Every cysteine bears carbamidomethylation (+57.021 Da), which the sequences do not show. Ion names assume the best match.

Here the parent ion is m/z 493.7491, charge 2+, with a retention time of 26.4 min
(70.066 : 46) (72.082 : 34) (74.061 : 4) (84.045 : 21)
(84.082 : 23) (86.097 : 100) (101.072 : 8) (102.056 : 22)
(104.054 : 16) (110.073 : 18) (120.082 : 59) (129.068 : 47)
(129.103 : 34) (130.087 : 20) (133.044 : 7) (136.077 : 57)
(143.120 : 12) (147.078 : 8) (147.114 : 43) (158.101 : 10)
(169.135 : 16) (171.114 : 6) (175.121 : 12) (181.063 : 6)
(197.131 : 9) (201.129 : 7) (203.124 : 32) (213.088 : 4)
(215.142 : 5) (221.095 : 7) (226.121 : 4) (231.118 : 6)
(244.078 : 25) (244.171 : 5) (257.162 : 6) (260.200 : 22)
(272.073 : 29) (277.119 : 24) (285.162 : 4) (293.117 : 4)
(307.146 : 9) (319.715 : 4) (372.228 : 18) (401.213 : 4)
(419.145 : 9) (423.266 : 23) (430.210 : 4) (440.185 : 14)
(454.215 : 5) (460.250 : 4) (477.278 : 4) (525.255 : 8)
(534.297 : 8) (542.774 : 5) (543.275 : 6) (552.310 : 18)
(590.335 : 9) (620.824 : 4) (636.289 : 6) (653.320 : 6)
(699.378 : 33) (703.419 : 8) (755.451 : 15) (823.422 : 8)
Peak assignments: 147.114 y1, 307.146 y2, 454.215 y3, 525.255 y4, 653.320 y5, 823.422 y7, 221.095 b2, 129.103 y1-H2O, 130.087 y1-NH3, 636.289 y5-NH3, 84.045 imm. Q-NH3, 84.082 imm. K-NH3, 86.097 imm. L/I, 101.072 imm. Q, 120.082 imm. F, 133.044 imm. C(cam), 136.077 imm. Y
Likeliest peptide: YGIQAFCK
Assignment confidence: 0.95
Modifications: only the fixed ones; Chemical formula: C45H67N11O12S; Theoretical neutral mass: 985.4691 Da; Explained intensity: 40%; Protein match: GrpE protein homolog 1, mitochondrial (GRPEL1, Q9HAV7); Neutral mass: 985.484 Da; Stretches of unproven order: none

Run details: Species: Homo sapiens. The sample: strain: HK-2; material: cells. Enzymatic digestion was performed using trypsin. Fragment spectra were generated by HCD and measured on Q Exactive.